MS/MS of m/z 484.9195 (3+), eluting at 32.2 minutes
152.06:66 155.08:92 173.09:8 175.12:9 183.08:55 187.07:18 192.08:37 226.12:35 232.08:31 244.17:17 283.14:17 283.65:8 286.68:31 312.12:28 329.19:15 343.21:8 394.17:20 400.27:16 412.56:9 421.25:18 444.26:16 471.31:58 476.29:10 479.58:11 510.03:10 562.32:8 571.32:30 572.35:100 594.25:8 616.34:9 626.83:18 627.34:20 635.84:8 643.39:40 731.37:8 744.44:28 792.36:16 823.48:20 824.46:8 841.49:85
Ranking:
#1 (pyro)-QAEGDKPTATARPK	0.99
PTMs: cyclisation to pyroglutamate on the N-terminus | Elemental formula: C61H101N19O22 | Calculated monoisotopic mass: 1451.7369 Da | Mass error: -0.1 ppm | Backbone bonds with an ion: 9 of 13 | Source protein: Chromosome partitioning protein parB (parB, Q5LWG0) | Species: Ruegeria pomeroyi | Neutral mass: 1451.737 Da
Interpreted peaks: 572.35 y(5), 155.08 a(2), 841.49 y(8), 471.31 y(4), 183.08 b(2), 643.39 y(6), 286.68 y(5)²⁺, 571.32 y(11)²⁺, 312.12 b(3), 744.44 y(7), 823.48 y(8)-H2O, 421.25 y(8)²⁺, 626.83 y(12)-H2O²⁺, 187.07 int. EG, 244.17 y(2), 400.27 y(3), 792.36 b(8)-H2O, 329.19 int. TAR, 476.29 y(9)-H2O²⁺, 562.32 y(11)-H2O²⁺, 824.46 y(8)-NH3, 173.09 int. TA, 635.84 y(12)²⁺, 594.25 b(6)-H2O

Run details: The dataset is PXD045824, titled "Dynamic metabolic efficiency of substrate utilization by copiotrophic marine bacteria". Organisms in this study: Alteromonas macleodii and Ruegeria pomeroyi DSS-3. Digestion protease: trypsin. The measurements were made on Orbitrap Fusion.